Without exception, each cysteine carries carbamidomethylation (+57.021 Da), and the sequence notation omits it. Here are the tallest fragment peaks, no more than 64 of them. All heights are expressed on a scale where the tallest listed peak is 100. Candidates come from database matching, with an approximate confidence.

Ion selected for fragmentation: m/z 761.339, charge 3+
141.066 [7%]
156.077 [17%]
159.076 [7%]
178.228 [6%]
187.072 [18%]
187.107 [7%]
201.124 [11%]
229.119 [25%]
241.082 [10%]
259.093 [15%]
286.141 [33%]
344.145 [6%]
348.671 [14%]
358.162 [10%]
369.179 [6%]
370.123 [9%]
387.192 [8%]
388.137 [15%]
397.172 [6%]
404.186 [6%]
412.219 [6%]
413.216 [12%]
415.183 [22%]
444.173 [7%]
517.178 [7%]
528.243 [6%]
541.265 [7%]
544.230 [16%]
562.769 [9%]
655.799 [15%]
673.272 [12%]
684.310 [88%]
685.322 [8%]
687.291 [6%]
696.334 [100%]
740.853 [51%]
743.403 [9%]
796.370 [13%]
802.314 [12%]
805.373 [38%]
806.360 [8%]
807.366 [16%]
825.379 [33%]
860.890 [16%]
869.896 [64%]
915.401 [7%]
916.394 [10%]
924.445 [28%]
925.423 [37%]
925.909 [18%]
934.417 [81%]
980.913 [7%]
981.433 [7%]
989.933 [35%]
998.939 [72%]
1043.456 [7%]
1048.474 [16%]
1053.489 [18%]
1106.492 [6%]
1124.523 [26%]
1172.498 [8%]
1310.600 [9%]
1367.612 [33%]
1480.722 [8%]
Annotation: 156.077 [y1]; 159.076 [a2]; 187.072 [b2]; 201.124 [int(VE-CO)]; 229.119 [int(VE)]; 241.082 [int(EE-H2O)]; 259.093 [int(EE)]; 286.141 [b3]; 344.145 [int(DVE)]; 348.671 [y6 2+]; 358.162 [int(VEE)]; 370.123 [int(EEE-H2O)]; 387.192 [a4]; 388.137 [int(EEE)]; 397.172 [b4-H2O]; 404.186 [y7-H2O 2+]; 412.219 [int(PADK)]; 413.216 [y3]; 415.183 [b4]; 517.178 [int(EEEE)]; 528.243 [y4]; 541.265 [int(PADKE)]; 544.230 [b5]; 562.769 [y10 2+]; 655.799 [y12 2+]; 673.272 [b6]; 684.310 [y13 2+]; 696.334 [y6]; 740.853 [y14 2+]; 796.370 [y15-H2O 2+]; 802.314 [b7]; 805.373 [y15 2+]; 807.366 [y7-H2O]; 825.379 [y7]; 860.890 [y16-H2O 2+]; 869.896 [y16 2+]; 915.401 [b8]; 924.445 [y8]; 925.909 [y17-NH3 2+]; 934.417 [y17 2+]; 989.933 [y18-H2O 2+]; 998.939 [y18 2+]; 1048.474 [y19 2+]; 1053.489 [y9]; 1124.523 [y10]; 1310.600 [y12]; 1367.612 [y13]
First choice: ADVEEEEIGGEAEVEPADKEH 99%
Monoisotopic mass: 2280.9870 Da
Explained intensity: 88%
Backbone bonds with an ion: 16 of 20
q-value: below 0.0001
Neutral mass: 2280.995 Da
Residues the ladder does not order: A1-D2, G10-E11, P16-A17, K19-E20

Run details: Protein cleavage by trypsin. MS/MS on Orbitrap Fusion Lumos, fragmentation by HCD.